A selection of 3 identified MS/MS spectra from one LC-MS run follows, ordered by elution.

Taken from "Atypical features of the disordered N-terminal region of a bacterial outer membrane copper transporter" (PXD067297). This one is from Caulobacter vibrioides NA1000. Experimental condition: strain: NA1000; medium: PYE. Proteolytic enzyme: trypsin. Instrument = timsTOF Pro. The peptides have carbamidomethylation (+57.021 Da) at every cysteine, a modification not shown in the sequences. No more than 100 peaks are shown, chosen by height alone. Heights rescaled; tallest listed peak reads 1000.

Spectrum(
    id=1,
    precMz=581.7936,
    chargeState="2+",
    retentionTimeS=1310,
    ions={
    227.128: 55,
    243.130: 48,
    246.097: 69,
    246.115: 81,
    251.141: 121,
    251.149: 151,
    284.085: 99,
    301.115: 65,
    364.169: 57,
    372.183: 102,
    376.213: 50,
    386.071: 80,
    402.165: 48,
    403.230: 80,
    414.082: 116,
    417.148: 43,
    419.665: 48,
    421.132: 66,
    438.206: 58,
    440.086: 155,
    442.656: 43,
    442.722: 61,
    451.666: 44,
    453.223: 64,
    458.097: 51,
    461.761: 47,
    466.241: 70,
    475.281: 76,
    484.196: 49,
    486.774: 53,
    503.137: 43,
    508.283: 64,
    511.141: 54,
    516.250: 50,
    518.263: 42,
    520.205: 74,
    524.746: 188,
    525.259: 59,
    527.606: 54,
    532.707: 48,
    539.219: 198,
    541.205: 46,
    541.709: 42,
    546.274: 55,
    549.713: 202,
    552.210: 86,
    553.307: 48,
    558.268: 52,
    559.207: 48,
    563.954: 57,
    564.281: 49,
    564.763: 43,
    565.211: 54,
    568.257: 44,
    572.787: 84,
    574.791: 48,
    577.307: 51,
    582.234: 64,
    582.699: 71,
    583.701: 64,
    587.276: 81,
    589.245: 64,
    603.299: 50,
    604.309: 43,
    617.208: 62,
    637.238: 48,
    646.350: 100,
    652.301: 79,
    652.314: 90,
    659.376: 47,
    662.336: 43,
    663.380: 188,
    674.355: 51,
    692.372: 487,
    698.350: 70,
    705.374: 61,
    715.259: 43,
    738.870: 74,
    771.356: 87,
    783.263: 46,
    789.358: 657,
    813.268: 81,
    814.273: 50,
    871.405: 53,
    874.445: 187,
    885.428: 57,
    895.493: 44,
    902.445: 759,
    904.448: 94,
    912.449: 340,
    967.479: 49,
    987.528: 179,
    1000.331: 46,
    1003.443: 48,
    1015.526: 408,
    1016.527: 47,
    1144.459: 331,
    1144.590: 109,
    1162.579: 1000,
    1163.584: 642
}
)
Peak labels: 1162.579 parent, 902.445 b8, 789.358 b7, 1163.584 parent M+1, 1015.526 b9, 912.449 y8, 251.149 b2, 771.356 b7-H2O, 572.787 parent-H2O(2+), 466.241 b4, 442.722 b8-H2O(2+), 525.259 y9(2+), 885.428 b8-NH3, 516.250 y9-H2O(2+), 603.299 b5, 243.130 y2-H2O, 1016.527 b9 M+1
Candidate peptides:
1. LHSQHADLLE, probability 0.99
Chemical formula: C50H79N15O17
Calculated monoisotopic mass: 1161.5778 Da
Error: -4.5 ppm
Matched intensity: 41%
Cleavages seen: 7 of 9
From protein: ATP synthase subunit alpha (atpA, B8H5I2)
Residues: 473-482
Order not shown by the fragments: S3-Q4, A6-D7

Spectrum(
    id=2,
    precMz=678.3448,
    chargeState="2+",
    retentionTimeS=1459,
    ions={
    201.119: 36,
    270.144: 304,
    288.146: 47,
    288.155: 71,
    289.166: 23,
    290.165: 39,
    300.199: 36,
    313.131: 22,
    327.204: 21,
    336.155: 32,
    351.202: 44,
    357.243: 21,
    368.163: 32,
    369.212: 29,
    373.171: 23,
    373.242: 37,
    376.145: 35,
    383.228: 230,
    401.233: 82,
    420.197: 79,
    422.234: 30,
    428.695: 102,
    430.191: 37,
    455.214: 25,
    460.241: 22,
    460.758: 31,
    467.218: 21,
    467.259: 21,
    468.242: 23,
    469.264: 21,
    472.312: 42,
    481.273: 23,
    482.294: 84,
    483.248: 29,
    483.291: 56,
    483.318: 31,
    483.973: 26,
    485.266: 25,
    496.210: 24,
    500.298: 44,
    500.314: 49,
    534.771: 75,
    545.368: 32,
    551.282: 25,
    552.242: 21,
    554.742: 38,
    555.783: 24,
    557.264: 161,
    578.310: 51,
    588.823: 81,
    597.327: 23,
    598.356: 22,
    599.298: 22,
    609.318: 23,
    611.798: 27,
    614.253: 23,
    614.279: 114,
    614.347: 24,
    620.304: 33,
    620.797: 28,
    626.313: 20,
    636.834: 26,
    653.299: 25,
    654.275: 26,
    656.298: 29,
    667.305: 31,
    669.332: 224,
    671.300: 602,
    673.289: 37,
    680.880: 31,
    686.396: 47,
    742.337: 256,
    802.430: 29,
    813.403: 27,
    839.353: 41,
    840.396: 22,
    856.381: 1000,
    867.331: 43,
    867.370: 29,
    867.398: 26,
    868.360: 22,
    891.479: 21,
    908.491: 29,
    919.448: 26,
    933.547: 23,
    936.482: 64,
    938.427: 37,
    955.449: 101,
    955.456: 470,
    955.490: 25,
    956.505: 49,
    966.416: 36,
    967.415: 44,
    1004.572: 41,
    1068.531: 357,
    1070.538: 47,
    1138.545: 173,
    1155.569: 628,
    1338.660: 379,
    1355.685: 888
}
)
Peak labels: 856.381 y8, 1355.685 parent, 1155.569 y11, 671.300 y6, 1068.531 y10, 270.144 b3-H2O, 742.337 y7, 383.228 b4-H2O, 669.332 parent-H2O(2+), 1138.545 y11-NH3, 557.264 y4, 614.279 y5, 428.695 y8(2+), 955.449 y9, 482.294 b5-H2O, 401.233 b4, 420.197 y3, 534.771 y10(2+), 288.155 b3, 936.482 b10, 500.314 b5, 472.312 a5, 839.353 y8-NH3, 938.427 y9-NH3, 373.242 a4, 201.119 b2, 336.155 y6(2+), 908.491 a10, 654.275 y6-NH3, 919.448 b10-NH3, 614.347 b6, 289.166 y2, 597.327 b6-NH3, 327.204 int. LVN, 626.313 y12-NH3(2+)
Candidate peptides:
1. SISLVNAGGHMNR, probability 0.99
Chemical formula: C55H94N20O18S
Calculated monoisotopic mass: 1354.6776 Da
Error: -1.9 ppm
Matched intensity: 68%
Cleavages seen: 10 of 12
From protein: acetyl-CoA C-acyltransferase (CCNA_03575, A0A0H3CFB3)
Residues: 119-131
Order not shown by the fragments: S1-I2, N12-R13

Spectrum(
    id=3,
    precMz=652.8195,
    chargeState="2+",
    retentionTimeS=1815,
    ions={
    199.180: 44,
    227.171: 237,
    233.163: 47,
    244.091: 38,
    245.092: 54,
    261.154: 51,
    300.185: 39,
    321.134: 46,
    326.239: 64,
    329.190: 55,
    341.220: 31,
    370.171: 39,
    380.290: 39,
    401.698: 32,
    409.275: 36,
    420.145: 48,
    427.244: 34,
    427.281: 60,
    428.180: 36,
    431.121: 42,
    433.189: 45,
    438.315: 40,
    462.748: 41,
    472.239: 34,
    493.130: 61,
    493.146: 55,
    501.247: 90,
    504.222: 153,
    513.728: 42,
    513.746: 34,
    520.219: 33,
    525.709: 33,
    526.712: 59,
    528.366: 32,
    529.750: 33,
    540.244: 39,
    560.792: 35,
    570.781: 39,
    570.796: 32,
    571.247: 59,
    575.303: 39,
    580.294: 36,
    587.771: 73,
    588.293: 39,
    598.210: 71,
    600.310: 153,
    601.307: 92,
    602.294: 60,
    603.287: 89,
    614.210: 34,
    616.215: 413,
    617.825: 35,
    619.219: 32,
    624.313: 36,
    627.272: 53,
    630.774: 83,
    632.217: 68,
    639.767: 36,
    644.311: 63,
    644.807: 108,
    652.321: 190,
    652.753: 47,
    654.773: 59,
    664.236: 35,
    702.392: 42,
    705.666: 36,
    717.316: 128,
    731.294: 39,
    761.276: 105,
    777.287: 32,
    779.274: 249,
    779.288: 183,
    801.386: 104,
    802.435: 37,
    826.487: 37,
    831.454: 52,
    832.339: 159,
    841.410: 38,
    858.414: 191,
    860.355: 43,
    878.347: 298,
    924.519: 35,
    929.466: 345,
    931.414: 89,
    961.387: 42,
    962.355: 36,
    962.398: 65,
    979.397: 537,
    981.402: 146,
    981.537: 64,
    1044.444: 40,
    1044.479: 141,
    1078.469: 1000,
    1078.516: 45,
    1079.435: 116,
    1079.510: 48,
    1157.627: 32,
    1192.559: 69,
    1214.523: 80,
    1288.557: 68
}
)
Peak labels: 1078.469 y9, 979.397 y8, 616.215 y5, 878.347 y7, 227.171 b2, 779.288 y6, 761.276 y6-H2O, 501.247 int. TVYH, 598.210 y5-H2O, 326.239 b3, 644.311 parent-NH3(2+), 427.281 b4, 199.180 a2, 860.355 y7-H2O, 961.387 y8-H2O, 826.487 b7, 409.275 b4-H2O
Candidate peptides:
1. LLVTVYHTDDE, probability 0.99
Chemical formula: C58H89N13O21
Calculated monoisotopic mass: 1303.6296 Da
Error: -3.9 ppm
Matched intensity: 38%
Cleavages seen: 6 of 10
From protein: Alanine--tRNA ligase (alaS, Q9A5C1)
Residues: 125-135
Order not shown by the fragments: T8-E11